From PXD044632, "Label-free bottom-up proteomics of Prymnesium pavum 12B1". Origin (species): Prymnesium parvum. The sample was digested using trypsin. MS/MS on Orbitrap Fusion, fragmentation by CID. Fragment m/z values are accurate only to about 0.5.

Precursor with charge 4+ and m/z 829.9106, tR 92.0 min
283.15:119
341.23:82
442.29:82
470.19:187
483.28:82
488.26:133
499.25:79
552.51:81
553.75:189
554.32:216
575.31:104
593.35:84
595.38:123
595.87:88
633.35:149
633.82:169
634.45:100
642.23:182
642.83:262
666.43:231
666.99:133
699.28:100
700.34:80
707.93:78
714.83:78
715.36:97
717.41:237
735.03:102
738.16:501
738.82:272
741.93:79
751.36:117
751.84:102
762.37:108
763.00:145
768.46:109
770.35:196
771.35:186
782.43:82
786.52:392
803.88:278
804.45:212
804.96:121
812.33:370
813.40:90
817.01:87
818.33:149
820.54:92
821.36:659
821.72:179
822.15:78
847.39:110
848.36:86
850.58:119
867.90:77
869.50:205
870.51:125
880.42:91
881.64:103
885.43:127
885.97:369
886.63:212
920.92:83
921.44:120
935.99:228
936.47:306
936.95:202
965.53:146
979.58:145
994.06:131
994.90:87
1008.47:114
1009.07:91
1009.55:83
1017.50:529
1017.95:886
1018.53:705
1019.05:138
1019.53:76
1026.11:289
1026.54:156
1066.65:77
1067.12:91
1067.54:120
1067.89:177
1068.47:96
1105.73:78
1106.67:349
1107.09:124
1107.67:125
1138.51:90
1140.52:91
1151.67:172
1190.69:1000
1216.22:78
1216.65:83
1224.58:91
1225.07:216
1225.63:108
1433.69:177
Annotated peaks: y6 = 717.41, y7 +Y = 880.42, y9 +PE = 1106.67, y16^2 = 935.99, y17^2 +Y = 1017.95, y18^2 +V = 1067.12, y22^2 = 1224.58, b4 = 442.29, b5 +G = 499.25, b8 +LSA = 770.35, b9 +V = 869.50, b22^3 = 738.16, b6-17 = 595.38, b11-18 = 965.53, b15-18^2 = 714.83, b9 iso1 = 870.51
Peptide: KPESGLSAVGGNSVYTYFKPGAPEYAELEQK (prob. 99%)
Calculated monoisotopic mass: 3315.6299 Da; Share of listed intensity explained: 20%; Backbone bonds with an ion: 10 of 30; Neutral mass: 3315.613 Da; Stretches of unproven order: K1-S4, L6-A8, G10-S13, T16-A22, P23-E24, A26-K31